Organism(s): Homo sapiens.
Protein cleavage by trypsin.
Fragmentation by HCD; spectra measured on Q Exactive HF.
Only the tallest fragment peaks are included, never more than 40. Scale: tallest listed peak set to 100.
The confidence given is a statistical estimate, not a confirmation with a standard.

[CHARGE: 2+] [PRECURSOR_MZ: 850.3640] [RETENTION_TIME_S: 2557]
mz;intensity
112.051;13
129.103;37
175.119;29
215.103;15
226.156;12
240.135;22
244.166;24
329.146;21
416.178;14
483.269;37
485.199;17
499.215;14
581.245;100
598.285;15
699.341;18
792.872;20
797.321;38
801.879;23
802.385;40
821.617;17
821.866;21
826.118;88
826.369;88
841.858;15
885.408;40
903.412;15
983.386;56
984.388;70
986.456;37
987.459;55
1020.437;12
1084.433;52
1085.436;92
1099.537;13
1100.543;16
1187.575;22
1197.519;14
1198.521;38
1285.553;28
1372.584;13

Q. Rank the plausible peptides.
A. VDNSSLTGESEPQT[+79.9663]R 99%

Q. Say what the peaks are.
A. 175.119: y1, 215.103: b2, 329.146: b3, 416.178: b4, 483.269: y4-98, 485.199: b5-18, 581.245: y4, 598.285: b6-18, 797.321: y6, 841.858: precursor-17^2, 903.412: b9, 983.386: y8, 986.456: y9-98, 1084.433: y9, 1099.537: y10-98, 1100.543: y10-98 isotope, 1197.519: y10, 1198.521: b12-18

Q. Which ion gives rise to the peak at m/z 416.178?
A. That's b4 at m/z 416.178, in other words the first 4 residues (VDNS), charge 1+.

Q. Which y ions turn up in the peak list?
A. y1, y4, y6, y8, y9 and y10.

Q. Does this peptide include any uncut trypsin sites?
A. No missed cleavages.

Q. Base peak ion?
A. m/z 581.245, ion y4, the last 4 residues (PQTR), charge 1+.